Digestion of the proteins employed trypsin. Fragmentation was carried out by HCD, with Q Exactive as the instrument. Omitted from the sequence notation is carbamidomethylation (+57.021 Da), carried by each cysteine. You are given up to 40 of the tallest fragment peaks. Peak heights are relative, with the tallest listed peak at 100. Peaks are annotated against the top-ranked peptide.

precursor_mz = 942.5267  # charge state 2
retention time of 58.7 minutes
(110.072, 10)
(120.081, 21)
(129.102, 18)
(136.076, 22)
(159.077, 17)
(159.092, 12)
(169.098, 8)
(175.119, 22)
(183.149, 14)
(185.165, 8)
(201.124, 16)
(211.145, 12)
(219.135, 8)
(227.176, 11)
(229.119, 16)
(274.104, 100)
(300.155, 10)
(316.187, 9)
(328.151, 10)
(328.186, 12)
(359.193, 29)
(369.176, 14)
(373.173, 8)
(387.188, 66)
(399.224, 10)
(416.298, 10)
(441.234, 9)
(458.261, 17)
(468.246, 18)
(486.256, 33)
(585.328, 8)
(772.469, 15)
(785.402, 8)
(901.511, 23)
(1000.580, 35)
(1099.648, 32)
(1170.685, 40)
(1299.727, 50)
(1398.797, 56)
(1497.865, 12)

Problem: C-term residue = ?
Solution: Arginine, i.e. R.

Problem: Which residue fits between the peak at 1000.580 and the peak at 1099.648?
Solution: They sit 99.068 apart, and that matches valine (V) (residue mass 99.068).

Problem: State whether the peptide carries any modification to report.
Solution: No modification to report.

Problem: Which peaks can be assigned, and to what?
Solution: y1 175.119 | y3 416.298 | y6 772.469 | y7 901.511 | y8 1000.580 | y9 1099.648 | y10 1170.685 | y11 1299.727 | y12 1398.797 | y13 1497.865 | b2 159.077 | b3 274.104 | b4 387.188 | b5 486.256 | b6 585.328 | b8 785.402 | b4-H2O 369.176 | b5-H2O 468.246 | a4 359.193 | a5 458.261 | int DL-CO 201.124 | int DL 229.119 | int ADL 300.155 | int DLV 328.186 | int ADLV 399.224

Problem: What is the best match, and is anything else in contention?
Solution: SADLVVEAVVENLELKR
Conf.: 0.99

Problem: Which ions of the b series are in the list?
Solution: b2, b3, b4, b5, b6 and b8.

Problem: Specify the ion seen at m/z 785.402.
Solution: m/z: 785.402 | Ion: b8 | Description: the first 8 residues (SADLVVEA), charge 1+

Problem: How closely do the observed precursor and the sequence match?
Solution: By calculation the m/z is 942.5255, which means an error of +1.3 ppm.

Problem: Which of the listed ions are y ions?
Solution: y1, y3, y6, y7, y8, y9, y10, y11, y12 and y13.